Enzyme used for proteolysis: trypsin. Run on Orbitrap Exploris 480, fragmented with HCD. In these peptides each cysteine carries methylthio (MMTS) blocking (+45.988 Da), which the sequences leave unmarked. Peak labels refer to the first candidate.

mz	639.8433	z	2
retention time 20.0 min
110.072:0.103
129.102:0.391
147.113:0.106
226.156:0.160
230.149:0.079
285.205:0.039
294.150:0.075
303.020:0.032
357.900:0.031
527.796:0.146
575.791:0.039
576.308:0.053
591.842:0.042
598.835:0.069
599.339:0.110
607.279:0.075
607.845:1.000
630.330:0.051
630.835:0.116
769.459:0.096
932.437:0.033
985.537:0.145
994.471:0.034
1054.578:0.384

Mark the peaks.
y_1-H2O	129.10
y_1	147.11
y_2-CH4SO	230.15
b_2	285.21
y_2	294.15
y_9 2+	575.79
p-CH4SO 2+	607.85
p-H2O 2+	630.84
b_6	769.46
b_8	985.54
y_8	994.47

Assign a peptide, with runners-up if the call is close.
KREEILSEM(ox)K
Reliability: confident

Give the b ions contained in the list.
b2, b6 and b8.

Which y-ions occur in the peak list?
y1, y2, y8 and y9.

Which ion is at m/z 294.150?
The signal at m/z 294.150 corresponds to y_2, namely the last 2 residues (MK), charge 1+.